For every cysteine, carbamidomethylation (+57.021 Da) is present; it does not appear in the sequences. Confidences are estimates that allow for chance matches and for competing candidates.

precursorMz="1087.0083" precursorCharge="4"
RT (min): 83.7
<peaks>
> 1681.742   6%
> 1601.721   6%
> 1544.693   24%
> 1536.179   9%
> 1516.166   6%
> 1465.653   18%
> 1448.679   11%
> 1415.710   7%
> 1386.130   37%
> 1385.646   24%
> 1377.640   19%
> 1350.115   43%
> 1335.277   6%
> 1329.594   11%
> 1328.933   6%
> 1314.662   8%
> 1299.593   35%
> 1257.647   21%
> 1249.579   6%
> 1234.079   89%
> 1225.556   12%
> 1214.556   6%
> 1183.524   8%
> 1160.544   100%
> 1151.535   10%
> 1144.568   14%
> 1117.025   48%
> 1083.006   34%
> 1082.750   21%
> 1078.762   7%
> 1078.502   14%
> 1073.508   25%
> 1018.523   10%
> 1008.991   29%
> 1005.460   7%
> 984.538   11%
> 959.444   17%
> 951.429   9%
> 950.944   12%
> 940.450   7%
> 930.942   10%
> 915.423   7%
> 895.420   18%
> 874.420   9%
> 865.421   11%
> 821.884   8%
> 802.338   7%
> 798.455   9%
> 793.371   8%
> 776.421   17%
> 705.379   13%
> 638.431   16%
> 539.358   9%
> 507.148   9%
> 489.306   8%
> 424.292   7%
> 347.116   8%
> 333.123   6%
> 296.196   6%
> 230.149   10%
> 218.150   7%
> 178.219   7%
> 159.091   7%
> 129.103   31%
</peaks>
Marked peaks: 129.103 [y1-18], 159.091 [imm W], 218.150 [y2], 230.149 [int TK], 296.196 [int PVV], 333.123 [int TCA], 347.116 [int CW], 424.292 [int KPVV], 489.306 [y5], 507.148 [int CWC], 539.358 [b5], 638.431 [b6], 705.379 [y7], 776.421 [y8], 793.371 [y16^2+], 798.455 [b7], 802.338 [int PVVCWC], 821.884 [y17^2+], 865.421 [b15-18^2+], 874.420 [b15^2+], 895.420 [y18^2+], 930.942 [b16-18^2+], 950.944 [y19-17^2+], 959.444 [y19^2+], 984.538 [b8], 1008.991 [y20^2+], 1018.523 [y10], 1073.508 [y21^2+], 1082.750 [p-17^4+], 1083.006 [p-17^4+ 13C], 1117.025 [y22^2+], 1144.568 [b9], 1151.535 [y23-18^2+], 1160.544 [y23^2+], 1214.556 [b21^2+], 1225.556 [y24-17^2+], 1234.079 [y24^2+], 1249.579 [y12], 1257.647 [b10], 1299.593 [y25^2+], 1314.662 [b11], 1350.115 [y26^2+], 1377.640 [y14], 1385.646 [y27^2+], 1415.710 [b12], 1448.679 [y15], 1465.653 [y28^2+], 1516.166 [y29^2+], 1536.179 [y30-17^2+], 1544.693 [y30^2+]
Candidate: LTKPVVCWCIGTCATMFSSEVQFGHAGACANQASETAVAK
ID confidence: 0.99
Lower-ranked matches: none
Formula: C185H290N52O59S5
Mass error: +3.4 ppm
Intensity explained: 87%
Bonds covered: 28 of 39
From protein: ATP-citrate synthase (Acly, Q91V92)
Residues: 726-765
Residues whose order the peaks leave open: L1-V5, G27-A28, C29-A30, N31-Q32, S34-E35, T36-V38, A39-K40

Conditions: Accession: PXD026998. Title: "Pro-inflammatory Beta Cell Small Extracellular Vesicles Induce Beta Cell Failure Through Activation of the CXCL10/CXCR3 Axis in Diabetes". The sample was taken from Mus musculus. Experimental condition: strain: MIN6; material: small extracellular vesicles from beta cells; treatment: pro-inflammatory cytokines. Proteolytic enzyme: trypsin. Instrument and fragmentation method: Orbitrap Fusion Lumos, HCD.